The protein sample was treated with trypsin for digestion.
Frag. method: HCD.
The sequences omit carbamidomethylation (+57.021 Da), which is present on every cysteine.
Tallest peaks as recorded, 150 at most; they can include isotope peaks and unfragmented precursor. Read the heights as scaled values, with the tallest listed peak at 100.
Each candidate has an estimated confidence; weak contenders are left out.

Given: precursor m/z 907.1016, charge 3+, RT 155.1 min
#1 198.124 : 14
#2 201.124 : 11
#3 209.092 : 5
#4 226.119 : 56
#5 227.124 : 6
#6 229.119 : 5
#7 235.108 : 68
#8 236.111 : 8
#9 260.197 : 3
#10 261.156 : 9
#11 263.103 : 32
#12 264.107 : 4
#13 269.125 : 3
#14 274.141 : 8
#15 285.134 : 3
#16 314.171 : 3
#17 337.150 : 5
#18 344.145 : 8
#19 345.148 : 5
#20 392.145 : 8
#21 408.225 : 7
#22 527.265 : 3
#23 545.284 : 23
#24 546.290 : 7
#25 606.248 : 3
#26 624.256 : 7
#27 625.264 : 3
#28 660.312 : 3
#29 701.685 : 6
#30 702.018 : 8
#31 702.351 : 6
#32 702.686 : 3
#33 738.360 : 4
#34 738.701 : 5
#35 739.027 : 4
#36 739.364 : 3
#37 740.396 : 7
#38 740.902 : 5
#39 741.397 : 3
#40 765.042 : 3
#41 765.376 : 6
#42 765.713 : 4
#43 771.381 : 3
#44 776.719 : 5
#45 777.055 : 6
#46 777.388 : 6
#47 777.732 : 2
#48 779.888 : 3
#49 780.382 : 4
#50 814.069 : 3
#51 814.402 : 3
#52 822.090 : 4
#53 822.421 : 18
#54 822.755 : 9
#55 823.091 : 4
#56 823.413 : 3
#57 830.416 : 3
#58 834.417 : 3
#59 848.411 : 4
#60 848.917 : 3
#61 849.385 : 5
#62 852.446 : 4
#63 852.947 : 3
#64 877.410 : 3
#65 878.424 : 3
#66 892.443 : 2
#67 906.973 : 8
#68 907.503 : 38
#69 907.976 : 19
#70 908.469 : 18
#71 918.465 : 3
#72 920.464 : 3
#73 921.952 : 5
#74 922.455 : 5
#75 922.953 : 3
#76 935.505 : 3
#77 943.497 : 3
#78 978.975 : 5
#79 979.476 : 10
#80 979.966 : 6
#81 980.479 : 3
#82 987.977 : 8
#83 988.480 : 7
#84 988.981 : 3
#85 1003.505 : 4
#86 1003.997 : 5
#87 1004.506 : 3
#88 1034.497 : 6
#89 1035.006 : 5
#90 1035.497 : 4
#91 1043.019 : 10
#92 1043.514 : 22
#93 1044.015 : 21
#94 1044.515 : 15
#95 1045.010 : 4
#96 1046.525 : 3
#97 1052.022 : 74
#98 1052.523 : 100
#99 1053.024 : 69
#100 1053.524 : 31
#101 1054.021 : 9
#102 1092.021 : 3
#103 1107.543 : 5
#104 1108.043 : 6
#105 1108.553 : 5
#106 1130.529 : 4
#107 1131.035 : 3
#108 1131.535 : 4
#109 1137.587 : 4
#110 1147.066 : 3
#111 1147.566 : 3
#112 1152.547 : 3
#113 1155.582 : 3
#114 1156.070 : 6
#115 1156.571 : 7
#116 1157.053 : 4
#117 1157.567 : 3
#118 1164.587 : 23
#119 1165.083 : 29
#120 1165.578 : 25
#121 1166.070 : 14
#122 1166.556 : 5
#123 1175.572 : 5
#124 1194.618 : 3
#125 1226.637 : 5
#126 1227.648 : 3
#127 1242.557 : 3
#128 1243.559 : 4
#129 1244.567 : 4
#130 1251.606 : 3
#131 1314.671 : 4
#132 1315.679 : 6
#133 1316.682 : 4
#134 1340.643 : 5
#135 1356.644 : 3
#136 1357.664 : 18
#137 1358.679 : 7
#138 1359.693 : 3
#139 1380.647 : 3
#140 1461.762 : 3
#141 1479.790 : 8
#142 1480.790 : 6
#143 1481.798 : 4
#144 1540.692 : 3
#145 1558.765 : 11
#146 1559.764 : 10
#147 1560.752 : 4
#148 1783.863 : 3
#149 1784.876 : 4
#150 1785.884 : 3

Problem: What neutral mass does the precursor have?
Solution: Using (m/z − 1.00728) × 3, the mass is 2718.283 Da.

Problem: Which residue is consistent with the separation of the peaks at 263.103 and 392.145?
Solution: The step is 129.042; glutamate (E) has residue mass 129.043 and matches it.

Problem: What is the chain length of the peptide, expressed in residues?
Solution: It contains 23 residues.

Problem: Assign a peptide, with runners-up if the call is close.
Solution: DFEPQPGNMSHPRPWLGLDHFNK, probability 99%

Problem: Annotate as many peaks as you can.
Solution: 198.124 is int PQ-CO, 201.124 is int LD-CO, 226.119 is int PQ, 227.124 is int PQ 13C, 229.119 is int LD, 235.108 is a2, 236.111 is a2 13C, 261.156 is y2, 263.103 is b2, 264.107 is b2 13C, 269.125 is int PGN, 285.134 is int HF, 392.145 is b3, 408.225 is y3, 545.284 is y4, 546.290 is y4 13C, 624.256 is int PGNMSH, 625.264 is int PGNMSH 13C, 660.312 is y5, 740.396 is y12++, 740.902 is y12++ 13C, 741.397 is y12++ 13C2, 776.719 is y20+++, 777.055 is y20+++ 13C, 777.388 is y20+++ 13C2, 830.416 is y7, 852.446 is y14++, 852.947 is y14++ 13C, 943.497 is y8, 1003.505 is y17++, 1043.019 is y18-H2O++, 1043.514 is y18-NH3++, 1044.015 is y18-NH3++ 13C, 1044.515 is y18-NH3++ 13C2, 1045.010 is y18-NH3++ 13C3, 1052.022 is y18++, 1052.523 is y18++ 13C, 1053.024 is y18++ 13C2, 1053.524 is y18++ 13C3, 1107.543 is y19-NH3++, 1108.043 is y19-NH3++ 13C, 1108.553 is y19-NH3++ 13C2, 1155.582 is y20-H2O++, 1156.070 is y20-NH3++, 1156.571 is y20-NH3++ 13C, 1164.587 is y20++, 1165.083 is y20++ 13C, 1165.578 is y20++ 13C2, 1166.070 is y20++ 13C3, 1226.637 is y10, 1227.648 is y10 13C, 1461.762 is y12-H2O, 1479.790 is y12, 1480.790 is y12 13C, 1481.798 is y12 13C2